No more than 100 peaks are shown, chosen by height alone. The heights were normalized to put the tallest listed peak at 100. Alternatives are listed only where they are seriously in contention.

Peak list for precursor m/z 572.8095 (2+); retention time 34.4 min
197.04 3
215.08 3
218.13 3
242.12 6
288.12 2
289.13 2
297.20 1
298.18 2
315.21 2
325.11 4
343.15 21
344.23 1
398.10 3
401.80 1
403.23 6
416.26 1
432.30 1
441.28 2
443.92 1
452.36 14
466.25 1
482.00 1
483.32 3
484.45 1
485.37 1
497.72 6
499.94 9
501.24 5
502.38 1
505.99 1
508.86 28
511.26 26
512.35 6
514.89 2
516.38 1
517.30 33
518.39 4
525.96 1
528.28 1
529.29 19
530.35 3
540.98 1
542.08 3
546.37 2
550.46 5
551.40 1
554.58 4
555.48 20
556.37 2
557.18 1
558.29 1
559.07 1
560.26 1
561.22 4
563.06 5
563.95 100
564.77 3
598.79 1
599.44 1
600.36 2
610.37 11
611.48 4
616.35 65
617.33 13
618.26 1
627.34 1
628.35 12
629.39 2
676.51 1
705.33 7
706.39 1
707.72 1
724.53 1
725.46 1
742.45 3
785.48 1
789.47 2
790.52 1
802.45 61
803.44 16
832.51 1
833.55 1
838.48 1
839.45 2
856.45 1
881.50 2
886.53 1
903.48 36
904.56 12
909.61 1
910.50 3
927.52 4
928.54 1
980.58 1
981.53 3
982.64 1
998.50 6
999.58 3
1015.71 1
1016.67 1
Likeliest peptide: GALTWVNNAAK (99%)
Modified residues: none
Theoretical neutral mass: 1143.6037 Da
Precursor mass error: +0.7 ppm
Bonds covered: 8 of 10
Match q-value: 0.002
Protein's organism: Homo sapiens
Observed mass: 1143.604 Da
Peptide ends: one end was not made by the enzyme
Stretches of unproven order: G1-A2, A10-K11
Peak assignments: 218.13 is y2, 242.12 is b3, 289.13 is y3, 325.11 is b4-H2O, 343.15 is b4, 403.23 is y4, 452.36 is y8++, 499.94 is y9-H2O++, 508.86 is y9++, 511.26 is b5-H2O, 512.35 is b5-H2O isotope, 517.30 is y5, 518.39 is y5 isotope, 529.29 is b5, 530.35 is b5 isotope, 563.95 is prec-H2O++, 600.36 is a6, 610.37 is b6-H2O, 611.48 is b6-H2O isotope, 616.35 is y6, 617.33 is y6 isotope, 628.35 is b6, 629.39 is b6 isotope, 742.45 is b7, 802.45 is y7, 803.44 is y7 isotope, 903.48 is y8, 904.56 is y8 isotope, 910.50 is b9-NH3, 927.52 is b9, 928.54 is b9 isotope, 981.53 is b10-NH3, 982.64 is b10-NH3 isotope

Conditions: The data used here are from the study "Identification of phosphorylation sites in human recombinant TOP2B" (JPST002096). The sample was sourced from Homo sapiens. Sample details: strain: HEK293 (protein source); material: recombinant deubiquitinated TOP2B protein, gel band; method: nano C18 LC-MS/MS, LTQ-Orbitrap Velos Pro, CID top-10. Digestion enzyme: trypsin. Peptides were fragmented with CID. Expect fragment mass errors of up to 0.5 m/z.